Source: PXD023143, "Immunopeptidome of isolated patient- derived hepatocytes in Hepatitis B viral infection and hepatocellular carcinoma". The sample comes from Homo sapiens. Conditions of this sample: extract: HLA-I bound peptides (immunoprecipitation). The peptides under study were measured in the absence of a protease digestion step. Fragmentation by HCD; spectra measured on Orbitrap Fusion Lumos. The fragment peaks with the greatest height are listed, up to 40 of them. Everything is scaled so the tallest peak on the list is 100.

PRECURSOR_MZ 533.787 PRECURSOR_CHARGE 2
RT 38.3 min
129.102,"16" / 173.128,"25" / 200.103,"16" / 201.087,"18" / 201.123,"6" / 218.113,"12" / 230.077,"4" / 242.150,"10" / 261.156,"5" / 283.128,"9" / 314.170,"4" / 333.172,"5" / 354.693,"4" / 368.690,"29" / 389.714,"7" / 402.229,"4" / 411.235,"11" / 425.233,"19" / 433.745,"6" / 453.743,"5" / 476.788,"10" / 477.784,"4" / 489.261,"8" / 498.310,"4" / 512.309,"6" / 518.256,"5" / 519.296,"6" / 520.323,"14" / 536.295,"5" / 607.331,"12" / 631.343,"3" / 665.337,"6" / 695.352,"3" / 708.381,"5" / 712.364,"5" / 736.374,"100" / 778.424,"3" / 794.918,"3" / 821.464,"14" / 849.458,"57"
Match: APRGPGAELQA
Confidence in the match: firm, 99%
Mods: none; Cleavages seen: 5 of 10; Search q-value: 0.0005; Taxon: Homo sapiens
Marked peaks:
200.103,y2-H2O
201.087,y2-NH3
218.113,y2
242.150,int. LQ
314.170,y3-NH3
368.690,b8++
425.233,b9++
489.261,b10++
536.295,b6
607.331,b7
708.381,a8
736.374,b8
821.464,a9
849.458,b9